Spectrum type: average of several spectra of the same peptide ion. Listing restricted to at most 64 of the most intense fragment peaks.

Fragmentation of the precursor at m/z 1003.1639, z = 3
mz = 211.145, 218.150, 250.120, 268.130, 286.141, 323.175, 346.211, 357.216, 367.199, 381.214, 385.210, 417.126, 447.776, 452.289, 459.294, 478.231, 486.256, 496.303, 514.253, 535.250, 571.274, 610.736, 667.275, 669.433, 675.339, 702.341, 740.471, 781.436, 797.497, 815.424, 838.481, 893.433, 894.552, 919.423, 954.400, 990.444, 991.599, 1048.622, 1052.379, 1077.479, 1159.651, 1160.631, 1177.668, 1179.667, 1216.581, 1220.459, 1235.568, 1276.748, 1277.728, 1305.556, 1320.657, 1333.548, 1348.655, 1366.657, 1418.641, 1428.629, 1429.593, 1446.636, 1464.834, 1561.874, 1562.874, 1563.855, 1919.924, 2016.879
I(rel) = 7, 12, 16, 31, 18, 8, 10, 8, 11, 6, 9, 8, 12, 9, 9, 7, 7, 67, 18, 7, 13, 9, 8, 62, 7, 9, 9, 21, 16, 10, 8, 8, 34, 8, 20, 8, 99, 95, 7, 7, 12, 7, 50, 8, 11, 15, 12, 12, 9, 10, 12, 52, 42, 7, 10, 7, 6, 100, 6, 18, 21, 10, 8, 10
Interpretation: DDGES(ph)QPRSPALLPSTVEGPPGAPLLQAK, low / DDGESQPRS(ph)PALLPSTVEGPPGAPLLQAK, low
Positional isomers that this scan does not fully resolve.
From protein: 182 kDa tankyrase-1-binding protein (Tnks1bp1, P58871)
Fragment ions (best match): y2 = 218.150, y3 = 346.211, y4 = 459.294, y6 = 669.433, y7 = 740.471, y8 = 797.497, y9 = 894.552, y9++ = 447.776, y10 = 991.599, y10++ = 496.303, y11 = 1048.622, y12 = 1177.668, y13 = 1276.748, y15 = 1464.834, y16 = 1561.874, y16++ = 781.436, b4 = 417.126, b9 = 1052.379, b11 = 1220.459, b11++ = 610.736, b12 = 1333.548, b12++ = 667.275, b13 = 1446.636, b19 = 2016.879, y12-H2O = 1159.651, y12-NH3 = 1160.631, b9-H3PO4 = 954.400, b12-H3PO4 = 1235.568, b13-H3PO4 = 1348.655, b13-H2O = 1428.629, b13-NH3 = 1429.593, a12 = 1305.556, a13 = 1418.641, internal LP = 211.145, internal PST-H2O = 268.130, internal PST = 286.141, internal PPGA = 323.175, internal PSTV = 385.210, internal PLLQ = 452.289, internal PSTVE = 514.253, internal PSTVEG = 571.274, y16 iso1 = 1562.874, y16 iso2 = 1563.855

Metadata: The sample material stems from Mus musculus. Ion dissociation was performed by HCD.